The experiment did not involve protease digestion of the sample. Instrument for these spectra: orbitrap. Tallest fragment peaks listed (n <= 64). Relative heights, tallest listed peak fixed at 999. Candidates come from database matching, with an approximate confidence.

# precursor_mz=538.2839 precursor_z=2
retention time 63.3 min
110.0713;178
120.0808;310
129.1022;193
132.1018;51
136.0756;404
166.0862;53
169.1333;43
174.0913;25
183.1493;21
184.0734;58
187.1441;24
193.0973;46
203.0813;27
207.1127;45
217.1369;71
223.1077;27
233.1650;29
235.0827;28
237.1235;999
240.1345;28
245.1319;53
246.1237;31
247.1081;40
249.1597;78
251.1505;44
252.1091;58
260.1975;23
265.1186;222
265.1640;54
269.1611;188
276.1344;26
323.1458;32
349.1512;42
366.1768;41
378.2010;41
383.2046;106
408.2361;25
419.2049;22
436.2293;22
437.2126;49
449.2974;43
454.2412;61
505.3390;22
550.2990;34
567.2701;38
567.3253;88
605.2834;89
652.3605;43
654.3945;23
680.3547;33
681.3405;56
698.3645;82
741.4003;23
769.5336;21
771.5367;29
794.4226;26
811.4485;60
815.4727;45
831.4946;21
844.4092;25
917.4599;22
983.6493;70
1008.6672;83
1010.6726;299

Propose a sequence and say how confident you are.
{"TYLMLANHL": "99%"}

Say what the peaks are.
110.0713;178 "imm H"
120.0808;310 "unknown"
129.1022;193 "unknown"
132.1018;51 "y1"
136.0756;404 "imm Y"
166.0862;53 "unknown"
169.1333;43 "unknown"
174.0913;25 "unknown"
183.1493;21 "unknown"
184.0734;58 "unknown"
187.1441;24 "unknown"
193.0973;46 "unknown"
203.0813;27 "unknown"
207.1127;45 "unknown"
217.1369;71 "int LM-CO"
223.1077;27 "unknown"
233.1650;29 "unknown"
235.0827;28 "unknown"
237.1235;999 "a2"
240.1345;28 "unknown"
245.1319;53 "int LM"
246.1237;31 "unknown"
247.1081;40 "b2-H2O"
249.1597;78 "unknown"
251.1505;44 "y2-H2O"
252.1091;58 "int NH"
260.1975;23 "unknown"
265.1186;222 "b2"
265.1640;54 "unknown"
269.1611;188 "y2"
276.1344;26 "unknown"
323.1458;32 "int ANH"
349.1512;42 "unknown"
366.1768;41 "y3-NH3"
378.2010;41 "b3"
383.2046;106 "y3"
408.2361;25 "unknown"
419.2049;22 "unknown"
436.2293;22 "y4-H2O"
437.2126;49 "y4-NH3"
449.2974;43 "unknown"
454.2412;61 "y4"
505.3390;22 "unknown"
550.2990;34 "y5-NH3"
567.2701;38 "unknown"
567.3253;88 "y5"
605.2834;89 "unknown"
652.3605;43 "unknown"
654.3945;23 "unknown"
680.3547;33 "unknown"
681.3405;56 "y6-NH3"
698.3645;82 "y6"
741.4003;23 "unknown"
769.5336;21 "unknown"
771.5367;29 "unknown"
794.4226;26 "y7-NH3"
811.4485;60 "y7"
815.4727;45 "unknown"
831.4946;21 "unknown"
844.4092;25 "unknown"
917.4599;22 "unknown"
983.6493;70 "unknown"
1008.6672;83 "unknown"
1010.6726;299 "unknown"

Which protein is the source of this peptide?
1,4-alpha-glucan-branching enzyme (GBE1, Q04446), residues 391 to 399.

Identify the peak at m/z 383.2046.
The signal at m/z 383.2046 corresponds to y3, namely the last 3 residues (NHL), charge 1+.